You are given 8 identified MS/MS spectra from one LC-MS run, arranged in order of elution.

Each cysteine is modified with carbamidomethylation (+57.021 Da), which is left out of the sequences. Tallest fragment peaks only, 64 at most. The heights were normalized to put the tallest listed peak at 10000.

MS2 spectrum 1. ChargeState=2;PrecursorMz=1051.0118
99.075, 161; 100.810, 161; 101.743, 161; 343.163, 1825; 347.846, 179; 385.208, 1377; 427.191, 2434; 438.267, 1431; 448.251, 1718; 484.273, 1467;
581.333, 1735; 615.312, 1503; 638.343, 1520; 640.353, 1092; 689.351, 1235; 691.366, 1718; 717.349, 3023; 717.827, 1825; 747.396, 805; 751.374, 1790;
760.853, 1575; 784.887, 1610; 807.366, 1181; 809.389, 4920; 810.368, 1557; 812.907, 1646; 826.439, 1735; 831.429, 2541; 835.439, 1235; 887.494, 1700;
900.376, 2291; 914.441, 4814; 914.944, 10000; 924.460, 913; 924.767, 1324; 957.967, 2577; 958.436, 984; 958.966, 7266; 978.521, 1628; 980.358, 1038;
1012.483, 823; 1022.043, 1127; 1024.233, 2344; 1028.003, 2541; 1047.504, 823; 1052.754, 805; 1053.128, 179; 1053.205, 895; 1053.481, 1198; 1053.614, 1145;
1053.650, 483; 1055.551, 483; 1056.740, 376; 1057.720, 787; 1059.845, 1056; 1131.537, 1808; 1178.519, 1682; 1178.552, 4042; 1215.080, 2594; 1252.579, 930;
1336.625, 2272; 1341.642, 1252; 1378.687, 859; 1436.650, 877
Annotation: 343.163 [internal SPSA] | 385.208 [internal SSPL] | 484.273 [b5] | 581.333 [b6] | 689.351 [y7] | 717.349 [y15 2+] | 747.396 [b8-H2O] | 760.853 [y16 2+] | 809.389 [y17 2+] | 831.429 [y9] | 914.441 [y19 2+] | 914.944 [y19 2+ isotope] | 957.967 [y20 2+] | 1047.504 [y11] | 1178.552 [y12] | 1252.579 [b13-H2O] | 1336.625 [y14] | 1341.642 [b14]
Likeliest peptide: VSSPLPSPSAMTDAANSQAAAK
Confidence: 0.99
Bonds covered: 11 of 21 | Source protein: Transcriptional repressor p66-beta (GATAD2B, Q8WXI9) | Stretches of unproven order: V1-S2, P4-L5, S9-A10, T12-D13, N16-K22

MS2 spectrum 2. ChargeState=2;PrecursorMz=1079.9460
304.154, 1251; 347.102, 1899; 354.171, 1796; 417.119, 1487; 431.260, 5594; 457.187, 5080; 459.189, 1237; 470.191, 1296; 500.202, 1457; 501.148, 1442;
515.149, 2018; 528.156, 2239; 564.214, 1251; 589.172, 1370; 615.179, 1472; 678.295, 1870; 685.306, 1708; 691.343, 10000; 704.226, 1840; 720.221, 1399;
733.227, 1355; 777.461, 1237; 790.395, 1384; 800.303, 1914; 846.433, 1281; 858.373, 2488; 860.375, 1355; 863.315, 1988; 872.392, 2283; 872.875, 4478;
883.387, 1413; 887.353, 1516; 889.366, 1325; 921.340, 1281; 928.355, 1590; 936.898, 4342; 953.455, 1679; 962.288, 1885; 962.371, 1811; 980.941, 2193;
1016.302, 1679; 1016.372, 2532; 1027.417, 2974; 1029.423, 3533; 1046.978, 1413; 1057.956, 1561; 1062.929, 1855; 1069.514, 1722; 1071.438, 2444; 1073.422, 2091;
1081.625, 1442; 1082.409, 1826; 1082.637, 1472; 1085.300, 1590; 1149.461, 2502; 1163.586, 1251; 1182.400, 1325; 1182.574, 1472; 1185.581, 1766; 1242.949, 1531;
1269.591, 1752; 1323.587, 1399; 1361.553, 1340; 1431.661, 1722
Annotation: 457.187 [b4] | 685.306 [b6] | 887.353 [b8] | 1029.423 [y17 2+] | 1071.438 [prec-NH3 2+] | 1149.461 [b10] | 1361.553 [b12-H2O]
Likeliest peptide: TPEELDDSDFETEDFDVR
Confidence: 0.90
Bonds covered: 5 of 17 | Source protein: Catenin alpha-1 (CTNNA1, P35221) | Stretches of unproven order: P2-E4, L5-D6, D7-S8, D9-F10, E11-R18

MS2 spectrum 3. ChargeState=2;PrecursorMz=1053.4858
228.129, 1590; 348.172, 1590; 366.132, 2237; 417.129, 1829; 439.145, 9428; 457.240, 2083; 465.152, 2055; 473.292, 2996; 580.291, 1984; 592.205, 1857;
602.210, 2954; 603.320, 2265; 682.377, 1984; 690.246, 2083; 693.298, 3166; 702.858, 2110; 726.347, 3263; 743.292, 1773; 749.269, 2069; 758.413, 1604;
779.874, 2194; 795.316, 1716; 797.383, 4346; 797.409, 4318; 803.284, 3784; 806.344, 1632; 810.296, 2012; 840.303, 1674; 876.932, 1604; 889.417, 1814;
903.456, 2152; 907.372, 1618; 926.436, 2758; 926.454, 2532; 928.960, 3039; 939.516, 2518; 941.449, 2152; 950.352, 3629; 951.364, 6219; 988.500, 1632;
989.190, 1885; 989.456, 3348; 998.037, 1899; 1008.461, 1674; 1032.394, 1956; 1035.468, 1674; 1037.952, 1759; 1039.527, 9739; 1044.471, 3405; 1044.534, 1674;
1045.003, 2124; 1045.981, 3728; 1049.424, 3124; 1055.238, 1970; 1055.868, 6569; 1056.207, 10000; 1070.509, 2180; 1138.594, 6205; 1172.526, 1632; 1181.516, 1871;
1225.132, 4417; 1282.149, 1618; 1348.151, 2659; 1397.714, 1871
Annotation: 366.132 [internal DYS] | 439.145 [b4-H2O] | 602.210 [b5-H2O] | 682.377 [y6] | 797.409 [y7] | 803.284 [b7-H2O] | 926.454 [y8] | 950.352 [b8-H2O] | 1039.527 [y9] | 1044.471 [prec-H2O 2+] | 1049.424 [b9-H2O] | 1138.594 [y10]
Likeliest peptide: EPDDYSNFVIEDSVTTFK
Confidence: 0.90
Bonds covered: 5 of 17 | Source protein: Ras GTPase-activating protein 2 (RASA2, Q15283) | Stretches of unproven order: E1-F8, S13-K18

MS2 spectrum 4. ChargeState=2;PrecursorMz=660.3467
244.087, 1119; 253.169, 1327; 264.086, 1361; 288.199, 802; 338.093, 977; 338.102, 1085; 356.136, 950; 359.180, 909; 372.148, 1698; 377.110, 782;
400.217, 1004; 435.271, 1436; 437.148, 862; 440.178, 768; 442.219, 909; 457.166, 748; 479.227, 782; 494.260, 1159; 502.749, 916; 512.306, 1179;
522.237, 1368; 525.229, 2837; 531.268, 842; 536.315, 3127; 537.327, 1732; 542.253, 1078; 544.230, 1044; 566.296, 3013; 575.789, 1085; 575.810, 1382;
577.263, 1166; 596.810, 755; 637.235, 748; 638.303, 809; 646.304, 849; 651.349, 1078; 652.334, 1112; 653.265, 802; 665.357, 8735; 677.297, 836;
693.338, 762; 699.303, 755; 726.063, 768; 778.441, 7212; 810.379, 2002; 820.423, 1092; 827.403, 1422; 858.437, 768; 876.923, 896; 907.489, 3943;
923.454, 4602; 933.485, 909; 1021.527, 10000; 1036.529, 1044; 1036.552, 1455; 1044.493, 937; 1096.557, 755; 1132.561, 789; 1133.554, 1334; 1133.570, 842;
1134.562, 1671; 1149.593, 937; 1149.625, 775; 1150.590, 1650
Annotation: 288.199 [y2] | 372.148 [internal QNE] | 435.271 [y3] | 502.749 [y8-NH3 2+] | 525.229 [b5-NH3] | 536.315 [y4] | 542.253 [b5] | 566.296 [y9-H2O 2+] | 651.349 [prec-H2O 2+] | 665.357 [y5] | 778.441 [y6] | 907.489 [y7] | 1021.527 [y8] | 1132.561 [y9-NH3] | 1133.570 [y9-NH3 isotope] | 1149.593 [y9]
Likeliest peptide: GIQNEIETFLR
Confidence: 0.99
Bonds covered: 8 of 10 | Source protein: Purine nucleoside phosphorylase LACC1 (LACC1, Q8IV20) | Stretches of unproven order: G1-I2, L10-R11
Further peaks fit a co-eluting peptide: DGIILCEFINK (2+, m/z 661.34): 512.306 [b5] | 810.379 [y6] | 923.454 [y7] | 1149.625 [y9]

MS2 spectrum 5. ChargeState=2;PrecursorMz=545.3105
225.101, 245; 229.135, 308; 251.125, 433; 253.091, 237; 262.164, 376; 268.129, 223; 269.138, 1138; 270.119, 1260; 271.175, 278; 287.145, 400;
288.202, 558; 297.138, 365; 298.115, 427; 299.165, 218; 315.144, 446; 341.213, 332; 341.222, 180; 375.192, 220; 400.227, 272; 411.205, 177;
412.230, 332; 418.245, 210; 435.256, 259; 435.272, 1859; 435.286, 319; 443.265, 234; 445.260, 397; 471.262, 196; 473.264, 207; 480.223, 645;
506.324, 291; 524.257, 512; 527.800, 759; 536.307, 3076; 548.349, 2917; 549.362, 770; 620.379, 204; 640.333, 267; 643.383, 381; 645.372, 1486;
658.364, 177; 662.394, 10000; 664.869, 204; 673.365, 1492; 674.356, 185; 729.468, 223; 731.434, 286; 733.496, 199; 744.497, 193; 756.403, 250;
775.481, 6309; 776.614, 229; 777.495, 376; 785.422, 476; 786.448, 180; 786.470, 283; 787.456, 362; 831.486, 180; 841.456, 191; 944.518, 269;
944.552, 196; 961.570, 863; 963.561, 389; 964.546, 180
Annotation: 271.175 [y2-NH3] | 287.145 [a2] | 288.202 [y2] | 297.138 [b2-H2O] | 298.115 [b2-NH3] | 315.144 [b2] | 400.227 [a3] | 411.205 [b3-NH3] | 418.245 [y3-NH3] | 435.272 [y3] | 524.257 [b4-H2O] | 536.307 [prec-H2O 2+] | 548.349 [y4] | 645.372 [y5-NH3] | 662.394 [y5] | 775.481 [y6] | 961.570 [y7]
Likeliest peptide: QWINLFLR
Confidence: 0.99
Bonds covered: 6 of 7 | Source protein: Calpain-9 (CAPN9, O14815) | Stretches of unproven order: L7-R8

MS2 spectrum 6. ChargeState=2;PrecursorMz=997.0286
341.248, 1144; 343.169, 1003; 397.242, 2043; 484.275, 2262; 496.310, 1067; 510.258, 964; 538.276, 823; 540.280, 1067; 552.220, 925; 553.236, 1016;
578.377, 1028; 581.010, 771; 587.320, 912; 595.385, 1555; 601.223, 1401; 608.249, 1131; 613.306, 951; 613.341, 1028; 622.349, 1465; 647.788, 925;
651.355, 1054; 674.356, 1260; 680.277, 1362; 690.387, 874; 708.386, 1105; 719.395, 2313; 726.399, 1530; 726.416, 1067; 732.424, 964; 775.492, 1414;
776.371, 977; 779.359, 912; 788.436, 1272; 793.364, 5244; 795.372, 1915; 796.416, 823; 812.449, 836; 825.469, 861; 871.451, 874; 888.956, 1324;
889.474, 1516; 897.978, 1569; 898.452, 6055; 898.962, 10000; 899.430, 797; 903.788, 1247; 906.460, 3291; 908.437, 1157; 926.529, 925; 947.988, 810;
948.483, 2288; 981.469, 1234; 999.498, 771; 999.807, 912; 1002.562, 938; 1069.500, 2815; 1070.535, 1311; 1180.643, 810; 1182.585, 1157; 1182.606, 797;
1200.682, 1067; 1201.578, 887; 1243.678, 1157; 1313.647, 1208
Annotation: 397.242 [internal PVSL] | 484.275 [internal PVSLS] | 552.220 [y4] | 595.385 [b6] | 680.277 [y5] | 793.364 [y6] | 888.956 [y15-H2O 2+] | 897.978 [y15 2+] | 906.460 [y7] | 1069.500 [y8] | 1182.606 [y9] | 1200.682 [b11]
Likeliest peptide: VVPVSLSELYLLQCNMK
Confidence: 0.99
Bonds covered: 8 of 16 | Source protein: Protein TANC1 (TANC1, Q9C0D5) | Stretches of unproven order: P3-L6, S7-E8, C14-K17

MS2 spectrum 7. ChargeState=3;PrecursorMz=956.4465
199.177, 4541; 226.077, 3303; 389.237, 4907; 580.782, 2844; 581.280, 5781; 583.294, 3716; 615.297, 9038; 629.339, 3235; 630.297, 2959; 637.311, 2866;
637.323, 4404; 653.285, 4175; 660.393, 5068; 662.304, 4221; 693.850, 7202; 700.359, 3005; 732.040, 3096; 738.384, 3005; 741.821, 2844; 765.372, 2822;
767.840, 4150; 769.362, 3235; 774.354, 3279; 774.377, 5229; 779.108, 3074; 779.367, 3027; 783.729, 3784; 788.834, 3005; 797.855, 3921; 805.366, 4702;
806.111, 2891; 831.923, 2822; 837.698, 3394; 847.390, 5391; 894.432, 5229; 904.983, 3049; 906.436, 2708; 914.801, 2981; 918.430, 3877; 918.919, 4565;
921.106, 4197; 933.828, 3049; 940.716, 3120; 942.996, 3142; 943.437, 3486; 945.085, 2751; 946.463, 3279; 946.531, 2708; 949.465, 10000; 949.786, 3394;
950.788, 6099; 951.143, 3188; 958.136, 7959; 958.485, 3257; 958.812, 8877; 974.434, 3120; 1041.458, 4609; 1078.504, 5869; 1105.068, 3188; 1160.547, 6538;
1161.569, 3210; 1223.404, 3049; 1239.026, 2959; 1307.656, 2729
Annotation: 389.237 [y3] | 580.782 [b10 2+] | 615.297 [b5] | 637.323 [b11 2+] | 660.393 [y6] | 693.850 [b12 2+] | 765.372 [b13-NH3 2+] | 797.855 [y13 2+] | 847.390 [b7] | 918.430 [b8] | 918.919 [y15 2+] | 949.465 [y8] | 950.788 [prec-NH3 3+] | 1078.504 [y9] | 1160.547 [b10]
Likeliest peptide: KEEDIMTALEIICENECEGTLLEK
Confidence: 0.90
Bonds covered: 11 of 23 | Source protein: Sterile alpha motif domain-containing protein 9 (SAMD9, Q5K651) | Stretches of unproven order: K1-I5, M6-T7, C13-N15, C17-E18, G19-L21, L22-K24

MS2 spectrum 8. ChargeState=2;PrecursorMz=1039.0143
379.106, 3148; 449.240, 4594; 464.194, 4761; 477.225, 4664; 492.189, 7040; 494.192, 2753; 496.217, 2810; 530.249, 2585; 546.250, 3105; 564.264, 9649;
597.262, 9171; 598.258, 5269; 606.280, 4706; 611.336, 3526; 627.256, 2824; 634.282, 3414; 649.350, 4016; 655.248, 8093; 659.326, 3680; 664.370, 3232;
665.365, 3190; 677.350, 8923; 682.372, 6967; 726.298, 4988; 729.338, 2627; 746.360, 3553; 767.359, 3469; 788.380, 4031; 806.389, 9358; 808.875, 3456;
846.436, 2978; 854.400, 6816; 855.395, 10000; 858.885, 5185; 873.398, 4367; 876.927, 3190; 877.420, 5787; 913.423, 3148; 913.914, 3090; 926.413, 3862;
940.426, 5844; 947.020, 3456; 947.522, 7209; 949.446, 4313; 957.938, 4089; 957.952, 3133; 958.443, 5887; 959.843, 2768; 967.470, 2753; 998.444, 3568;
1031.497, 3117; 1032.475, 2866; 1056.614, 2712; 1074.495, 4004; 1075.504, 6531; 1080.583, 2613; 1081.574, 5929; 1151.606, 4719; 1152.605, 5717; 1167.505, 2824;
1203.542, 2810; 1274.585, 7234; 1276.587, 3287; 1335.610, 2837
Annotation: 379.106 [b3] | 492.189 [b4] | 597.262 [y5] | 655.248 [b5] | 726.298 [b6] | 767.359 [y7] | 854.400 [y8] | 926.413 [b8] | 967.470 [y9] | 1080.583 [y10] | 1151.606 [y11] | 1152.605 [y11 isotope]
Likeliest peptide: M(ox)CALYASLALLSGLSQEPH
Confidence: 0.99
Bonds covered: 10 of 18 | Source protein: Gasdermin-D (GSDMD, P57764) | Stretches of unproven order: M1-A3, S7-L8, G13-L14, S15-H19

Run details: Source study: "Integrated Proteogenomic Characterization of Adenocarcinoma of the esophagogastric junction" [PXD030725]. Taxon: Homo sapiens. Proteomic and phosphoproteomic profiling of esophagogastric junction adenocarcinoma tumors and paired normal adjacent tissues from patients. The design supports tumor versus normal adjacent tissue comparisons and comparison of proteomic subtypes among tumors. Tissue ground under liquid nitrogen, lysed, TCA precipitated, trypsin digested; phosphopeptides enriched by IMAC; nanoElute reversed-phase gradient, timsTOF Pro in PASEF mode. Enzymatic digestion was performed using trypsin.